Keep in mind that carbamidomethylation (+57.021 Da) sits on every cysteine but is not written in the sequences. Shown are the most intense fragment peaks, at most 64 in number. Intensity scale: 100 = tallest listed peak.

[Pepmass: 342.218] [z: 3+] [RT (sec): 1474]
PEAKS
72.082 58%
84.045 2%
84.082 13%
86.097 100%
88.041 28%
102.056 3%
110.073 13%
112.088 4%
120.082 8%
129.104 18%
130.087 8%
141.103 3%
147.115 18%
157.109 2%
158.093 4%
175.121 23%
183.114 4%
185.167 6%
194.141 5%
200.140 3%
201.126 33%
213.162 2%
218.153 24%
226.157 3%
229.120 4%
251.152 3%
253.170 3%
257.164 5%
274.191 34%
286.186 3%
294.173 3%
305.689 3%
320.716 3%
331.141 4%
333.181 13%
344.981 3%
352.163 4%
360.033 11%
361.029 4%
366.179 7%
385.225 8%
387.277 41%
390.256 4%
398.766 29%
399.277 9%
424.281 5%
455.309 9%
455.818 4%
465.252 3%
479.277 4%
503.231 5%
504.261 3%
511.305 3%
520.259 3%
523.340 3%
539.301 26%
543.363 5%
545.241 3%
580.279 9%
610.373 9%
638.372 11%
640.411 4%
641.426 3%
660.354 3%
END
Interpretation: DLRPGVIVR (very strong, 99%)
Mods: none; Chemical formula: C45H81N15O12; Calculated monoisotopic mass: 1023.6189 Da; Bond coverage: 8 of 8; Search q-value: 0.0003
Assignments:
- immonium V, 72.082
- immonium L/I, 86.097
- a1, 88.041
- immonium R-17, 112.088
- y1-18, 157.109
- y1-17, 158.093
- y1, 175.121
- VI-28 internal, 185.167
- y3^2, 194.141
- a2, 201.126
- VI internal, 213.162
- b2, 229.120
- y2-17, 257.164
- y2, 274.191
- y6^2, 320.716
- b3, 385.225
- y3, 387.277
- y7-17^2, 390.256
- y7^2, 398.766
- y8^2, 455.309
- b4-17, 465.252
- a5, 511.305
- b5, 539.301
- y5, 543.363
- a6, 610.373
- b6, 638.372

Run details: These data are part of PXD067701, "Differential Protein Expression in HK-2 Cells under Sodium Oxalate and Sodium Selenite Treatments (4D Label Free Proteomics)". Source species: Homo sapiens. Urea lysis, FASP trypsin digestion; nanoLC (EASY nLC 1200, 30 cm C18, 150 min gradient) on Q Exactive HF-X, data-dependent acquisition, HCD top 60. The sample: strain: HK-2; material: cells; treatment: sodium oxalate. The digesting enzyme was trypsin. The fragments were produced by HCD.